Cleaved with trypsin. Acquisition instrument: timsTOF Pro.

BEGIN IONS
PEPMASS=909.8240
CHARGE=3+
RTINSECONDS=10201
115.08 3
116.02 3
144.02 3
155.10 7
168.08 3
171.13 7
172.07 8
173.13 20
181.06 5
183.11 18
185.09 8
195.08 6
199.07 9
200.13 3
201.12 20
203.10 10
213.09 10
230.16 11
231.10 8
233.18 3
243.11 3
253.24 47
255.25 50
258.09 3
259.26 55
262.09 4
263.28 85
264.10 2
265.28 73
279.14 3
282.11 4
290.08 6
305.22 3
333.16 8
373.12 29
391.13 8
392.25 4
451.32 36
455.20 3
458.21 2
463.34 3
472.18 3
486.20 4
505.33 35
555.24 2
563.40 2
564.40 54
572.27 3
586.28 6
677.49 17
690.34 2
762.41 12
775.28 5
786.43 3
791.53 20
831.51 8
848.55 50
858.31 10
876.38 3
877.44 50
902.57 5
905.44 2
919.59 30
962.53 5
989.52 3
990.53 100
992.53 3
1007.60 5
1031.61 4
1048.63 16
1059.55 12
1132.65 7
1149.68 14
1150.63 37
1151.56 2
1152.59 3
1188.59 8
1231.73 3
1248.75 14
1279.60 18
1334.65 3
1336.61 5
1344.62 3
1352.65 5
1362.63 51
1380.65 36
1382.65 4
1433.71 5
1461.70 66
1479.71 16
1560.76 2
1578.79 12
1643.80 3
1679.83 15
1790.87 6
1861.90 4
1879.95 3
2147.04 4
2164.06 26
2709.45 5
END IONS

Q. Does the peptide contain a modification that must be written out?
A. Yes, the peptide is modified: a TMTpro tag on the N-terminus, carbamidomethylation on C4, carbamidomethylation on C7 and a TMTpro tag on K19.

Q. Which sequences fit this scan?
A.
* [TMTpro]-SLPC[Carbamidomethyl]DIC[Carbamidomethyl]ETVVTEAGNLLK[TMTpro] (0.99)

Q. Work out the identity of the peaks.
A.
  990.53 b6+
  1461.70 b10-H2O+
  564.40 y2+
  1362.63 b9-H2O+
  848.55 y5+
  877.44 b5+
  451.32 y1+
  1380.65 b9+
  505.33 b2+
  919.59 y6+
  373.12 internal-PC[Carbamidomethyl]D
  2164.06 b17+
  201.12 internal-TV
  173.13 internal-TV-CO
  791.53 y4+
  1279.60 b8+
  677.49 y3+
  1479.71 b10+
  1048.63 y7+
  1679.83 b12+
  1149.68 y8+
  1248.75 y9+
  762.41 b4+
  1578.79 b11+
  203.10 internal-ET-CO
  213.09 internal-ET-H2O
  172.07 internal-GN
  231.10 internal-ET
  391.13 internal-C[Carbamidomethyl]ET
  1132.65 y8-NH3+
  1790.87 b13-H2O+
  290.08 internal-C[Carbamidomethyl]E
  902.57 y6-NH3+
  1352.65 a9+
  962.53 a6+
  775.28 internal-PC[Carbamidomethyl]DIC[Carbamidomethyl]E
  2147.04 b17-NH3+
  1861.90 b14-H2O+
  486.20 internal-LPC[Carbamidomethyl]D
  262.09 internal-C[Carbamidomethyl]E-CO
  1031.61 y7-NH3+
  392.25 b1+
  243.11 internal-AGN
  1231.73 y9-NH3+
  305.22 cleaved tag
  1560.76 b11-H2O+

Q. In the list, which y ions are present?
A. y1, y2, y3, y4, y5, y6, y7, y8 and y9.

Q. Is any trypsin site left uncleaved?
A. The peptide contains none.

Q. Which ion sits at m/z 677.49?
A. You are looking at y3+ at m/z 677.49, which corresponds to the last 3 residues (LLK), charge 1+.

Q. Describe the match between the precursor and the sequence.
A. Theory gives m/z 909.8233; the error is then +0.8 ppm.